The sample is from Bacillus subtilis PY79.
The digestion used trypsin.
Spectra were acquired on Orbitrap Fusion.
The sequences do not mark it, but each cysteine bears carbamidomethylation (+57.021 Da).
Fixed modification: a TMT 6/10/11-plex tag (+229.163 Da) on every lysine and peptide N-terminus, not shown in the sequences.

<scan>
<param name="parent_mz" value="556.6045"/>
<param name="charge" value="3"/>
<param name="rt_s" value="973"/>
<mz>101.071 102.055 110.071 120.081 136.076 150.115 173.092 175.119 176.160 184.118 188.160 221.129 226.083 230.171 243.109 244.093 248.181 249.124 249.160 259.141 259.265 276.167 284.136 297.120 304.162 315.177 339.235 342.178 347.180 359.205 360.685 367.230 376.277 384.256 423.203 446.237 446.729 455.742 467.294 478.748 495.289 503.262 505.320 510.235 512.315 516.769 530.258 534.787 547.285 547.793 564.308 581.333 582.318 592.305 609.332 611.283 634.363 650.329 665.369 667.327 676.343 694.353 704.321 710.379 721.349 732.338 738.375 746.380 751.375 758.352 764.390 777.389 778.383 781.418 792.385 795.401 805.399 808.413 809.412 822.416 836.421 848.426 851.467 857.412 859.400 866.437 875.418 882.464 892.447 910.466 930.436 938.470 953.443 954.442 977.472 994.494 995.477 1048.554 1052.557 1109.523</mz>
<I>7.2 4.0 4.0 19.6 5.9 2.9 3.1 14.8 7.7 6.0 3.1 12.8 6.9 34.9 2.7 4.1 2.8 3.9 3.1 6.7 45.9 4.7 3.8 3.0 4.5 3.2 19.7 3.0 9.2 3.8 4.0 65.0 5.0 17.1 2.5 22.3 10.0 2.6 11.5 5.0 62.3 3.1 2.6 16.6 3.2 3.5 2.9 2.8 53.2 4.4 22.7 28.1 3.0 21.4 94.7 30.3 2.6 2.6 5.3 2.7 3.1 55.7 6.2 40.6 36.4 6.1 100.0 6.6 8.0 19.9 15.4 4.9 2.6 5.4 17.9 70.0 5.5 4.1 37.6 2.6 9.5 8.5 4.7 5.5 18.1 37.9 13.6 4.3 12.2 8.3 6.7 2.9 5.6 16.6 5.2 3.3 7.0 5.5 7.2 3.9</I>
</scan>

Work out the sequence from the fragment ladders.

Neutral precursor mass: 1666.792 Da, from m/z 556.6045 at charge 3+.

Beginning at water plus a proton (19.018), read the y ions from the C-terminus:
y1 175.119: +156.101 = R
y2 276.167: +101.048 = T
y3 423.203: +147.036 = M(+15.99)
y4 510.235: +87.032 = S
y5 611.283: +101.048 = T
y6 758.352: +147.069 = F
y7 859.400: +101.048 = T
y8 930.436: +71.036 = A
Delta (MH+ - last y): 737.36 = an unassigned stretch

b series, read from the N-terminus, beginning at a proton (1.007):
b1 367.230: +366.223 = H with the terminal +229.16
b2 495.289: +128.059 = Q
b3 609.332: +114.043 = N
b4 738.375: +129.043 = E
b5 809.412: +71.037 = A
b6 910.466: +101.054 = T

The matching peptide is HQNEATFTSM(+15.99)TR; 1666.794 Da is its calculated mass.

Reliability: 0.99
Annotated peaks:
m/z 101.071: immonium Q
m/z 102.055: immonium E
m/z 110.071: immonium H
m/z 120.081: immonium F
m/z 173.092: int. AT
m/z 175.119: y1
m/z 184.118: b1²⁺
m/z 221.129: int. TF-CO
m/z 226.083: int. NE-H2O
m/z 230.171: cleaved tag
m/z 243.109: int. QN
m/z 244.093: int. NE
m/z 249.124: int. TF
m/z 259.141: y2-NH3
m/z 276.167: y2
m/z 339.235: a1
m/z 359.205: y3-CH4SO
m/z 360.685: b4-H2O²⁺
m/z 367.230: b1
m/z 423.203: y3
m/z 446.237: y4-CH4SO
m/z 446.729: b6-H2O²⁺
m/z 467.294: a2
m/z 495.289: b2
m/z 510.235: y4
m/z 547.285: y5-CH4SO
m/z 581.333: a3
m/z 592.305: b3-NH3
m/z 609.332: b3
m/z 611.283: y5
m/z 694.353: y6-CH4SO
m/z 710.379: a4
m/z 721.349: b4-NH3
m/z 738.375: b4
m/z 758.352: y6
m/z 781.418: a5
m/z 792.385: b5-NH3
m/z 795.401: y7-CH4SO
m/z 809.412: b5
m/z 859.400: y7
m/z 866.437: y8-CH4SO
m/z 882.464: a6
m/z 892.447: b6-H2O
m/z 910.466: b6
m/z 930.436: y8
m/z 995.477: y9-CH4SO
m/z 1109.523: y10-CH4SO